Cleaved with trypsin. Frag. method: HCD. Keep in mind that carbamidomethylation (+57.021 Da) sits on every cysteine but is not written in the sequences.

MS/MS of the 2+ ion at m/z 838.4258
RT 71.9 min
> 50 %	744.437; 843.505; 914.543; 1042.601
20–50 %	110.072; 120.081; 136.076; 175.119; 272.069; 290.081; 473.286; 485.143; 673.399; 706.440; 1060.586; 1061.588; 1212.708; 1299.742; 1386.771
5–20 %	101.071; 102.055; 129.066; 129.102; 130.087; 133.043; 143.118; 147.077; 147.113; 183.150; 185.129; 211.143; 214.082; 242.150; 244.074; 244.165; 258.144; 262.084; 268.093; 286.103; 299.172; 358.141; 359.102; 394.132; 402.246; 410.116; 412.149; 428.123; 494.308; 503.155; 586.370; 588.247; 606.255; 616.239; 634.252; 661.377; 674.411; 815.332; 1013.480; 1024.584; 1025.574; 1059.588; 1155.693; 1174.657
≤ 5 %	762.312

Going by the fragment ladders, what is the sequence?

The precursor is at m/z 838.4258, its charge is 2+, and its neutral mass is 1674.837 Da.

From the C-terminus, the y series, with water plus one proton (19.018) as its origin:
y1 175.119: +156.101 = R
y? 402.246: +227.127 = perhaps A + R, or L/I + N, or Q + V (order unknown)
y? 473.286: +71.040 = A
y? 586.370: +113.084 = L/I
y? 673.399: +87.029 = S
y? 744.437: +71.038 = A
y? 843.505: +99.068 = V
y? 914.543: +71.038 = A
y? 1042.601: +128.058 = Q
y? 1155.693: +113.092 = L/I
y? 1212.708: +57.015 = G
y? 1299.742: +87.034 = S
y? 1386.771: +87.029 = S
Subtract the last y ion from the whole peptide (MH+): 289.07 = perhaps C(+57.02) + E (order unknown)

b-ion series, N-terminus onward, starting at 1.007 (a proton):
b2 290.081: +289.074 = perhaps C(+57.02) + E (order unknown)
b? 634.252: +344.171 = residues not identified by this step
b? 762.312: +128.060 = Q

The steps fix [289.074 Da]SSGLQAVASLA[227.127 Da]R, where a mass stands for residues that they leave open. Read L as L or I.

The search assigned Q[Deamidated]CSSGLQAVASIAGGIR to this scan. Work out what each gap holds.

- Q[Deamidated]C[Carbamidomethyl]: calculated 289.073, observed 289.074
- GGI: calculated 227.127, observed 227.127
Whole peptide: calculated 1674.836 Da, measured 1674.837.

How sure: 0.99
Fragment assignments: 101.071 is Imm-Q | 102.055 is a1 | 129.066 is int(AG) | 133.043 is Imm-C(cam) | 175.119 is y1 | 185.129 is int(IA) | 242.150 is int(LQ) | 258.144 is int(SGL) | 262.084 is a2 | 272.069 is b2-H2O | 290.081 is b2 | 299.172 is int(GLQ) | 359.102 is b3-H2O | 402.246 is y4 | 473.286 is y5 | 503.155 is b5-H2O | 586.370 is y6 | 606.255 is a6 | 616.239 is b6-H2O | 634.252 is b6 | 673.399 is y7 | 744.437 is y8 | 762.312 is b7 | 815.332 is b8-H2O | 843.505 is y9 | 914.543 is y10 | 1024.584 is y11-H2O | 1025.574 is y11-NH3 | 1042.601 is y11 | 1155.693 is y12 | 1212.708 is y13 | 1299.742 is y14 | 1386.771 is y15